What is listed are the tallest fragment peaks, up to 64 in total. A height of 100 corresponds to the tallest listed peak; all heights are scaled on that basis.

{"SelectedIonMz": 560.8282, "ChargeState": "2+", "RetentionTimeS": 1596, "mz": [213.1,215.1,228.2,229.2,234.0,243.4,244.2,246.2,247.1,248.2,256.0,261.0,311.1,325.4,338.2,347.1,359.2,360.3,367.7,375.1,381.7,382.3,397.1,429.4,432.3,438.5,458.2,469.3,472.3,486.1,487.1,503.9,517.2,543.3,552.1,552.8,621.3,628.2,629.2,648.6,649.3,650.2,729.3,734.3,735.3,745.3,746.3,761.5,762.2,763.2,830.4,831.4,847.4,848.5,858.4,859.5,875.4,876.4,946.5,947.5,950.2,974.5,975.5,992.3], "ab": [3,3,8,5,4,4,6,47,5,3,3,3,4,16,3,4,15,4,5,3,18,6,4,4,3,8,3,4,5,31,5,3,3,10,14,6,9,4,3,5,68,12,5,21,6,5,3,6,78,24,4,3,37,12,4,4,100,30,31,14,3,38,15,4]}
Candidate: RNSQYLLVK - very strong
Molecular formula: C50H85N15O14
Error: +1.6 ppm
Share of listed intensity explained: 72%
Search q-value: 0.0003
Observed mass: 1119.642 Da
Residues the ladder does not order: R1-Q4
Labelled peaks:
246.2: y2
359.2: y3
472.3: y4
486.1: b4
649.3: b5
325.4: b5 2+
762.2: b6
381.7: b6 2+
875.4: b7
974.5: b8
745.3: b6-NH3
858.4: b7-NH3
621.3: a5
734.3: a6
946.5: a8 or y8-H2O
552.1: precursor-H2O 2+
360.3: y3 isotope
487.1: b4 isotope
650.2: b5 isotope
746.3: b6-NH3 isotope
763.2: b6 isotope
876.4: b7 isotope
975.5: b8 isotope

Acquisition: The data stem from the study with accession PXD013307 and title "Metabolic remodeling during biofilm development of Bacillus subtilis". Sample source (organism): Bacillus subtilis subsp. subtilis NCIB 3610 = ATCC 6051 = DSM 10. Conditions of this sample: strain: NCIB 3610; material: pellicle biofilm cells; time: 28 h. Protease for the digest: trypsin. Spectra were acquired by HCD fragmentation. Fragment tolerance: 0.5 m/z.